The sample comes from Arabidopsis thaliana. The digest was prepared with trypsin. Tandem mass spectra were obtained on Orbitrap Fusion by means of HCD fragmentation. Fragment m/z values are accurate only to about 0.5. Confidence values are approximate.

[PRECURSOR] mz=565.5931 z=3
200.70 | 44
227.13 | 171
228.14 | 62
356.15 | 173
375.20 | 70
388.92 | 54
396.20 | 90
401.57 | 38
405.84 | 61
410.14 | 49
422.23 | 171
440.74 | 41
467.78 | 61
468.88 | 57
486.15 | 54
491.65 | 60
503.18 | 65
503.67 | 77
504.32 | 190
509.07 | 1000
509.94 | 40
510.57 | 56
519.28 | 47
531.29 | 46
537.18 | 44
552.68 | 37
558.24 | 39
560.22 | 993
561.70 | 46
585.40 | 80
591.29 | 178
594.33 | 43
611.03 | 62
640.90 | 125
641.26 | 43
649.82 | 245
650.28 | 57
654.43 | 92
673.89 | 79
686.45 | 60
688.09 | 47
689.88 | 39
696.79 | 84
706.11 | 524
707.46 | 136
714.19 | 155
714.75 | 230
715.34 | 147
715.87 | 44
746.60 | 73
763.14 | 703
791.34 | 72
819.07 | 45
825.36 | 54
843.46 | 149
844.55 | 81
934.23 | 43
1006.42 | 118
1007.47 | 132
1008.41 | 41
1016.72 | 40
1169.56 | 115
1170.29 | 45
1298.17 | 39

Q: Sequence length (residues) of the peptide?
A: The peptide is 14 residues long.

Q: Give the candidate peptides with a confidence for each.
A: GLPEEYYHDSELSR
Match confidence: 0.99

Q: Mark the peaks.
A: 375.20 -> y3, 422.23 -> y7(2+), 503.67 -> y8(2+), 504.32 -> y4, 509.07 -> y12(3+), 552.68 -> b9(2+), 585.40 -> y9(2+), 591.29 -> y5, 640.90 -> y10-H2O(2+), 649.82 -> y10(2+), 706.11 -> y6 or y11-NH3(2+), 714.75 -> y11(2+), 763.14 -> y12(2+), 825.36 -> y7-H2O, 843.46 -> y7, 844.55 -> y7 13C, 1006.42 -> y8, 1169.56 -> y9

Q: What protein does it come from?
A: Protein PLASTID TRANSCRIPTIONALLY ACTIVE 14 (PTAC14, Q84JF5), residues 370 to 383 (other genes whose proteins hold it: 3).

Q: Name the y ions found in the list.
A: y3, y4, y5, y7, y8, y9, y10, y11 and y12.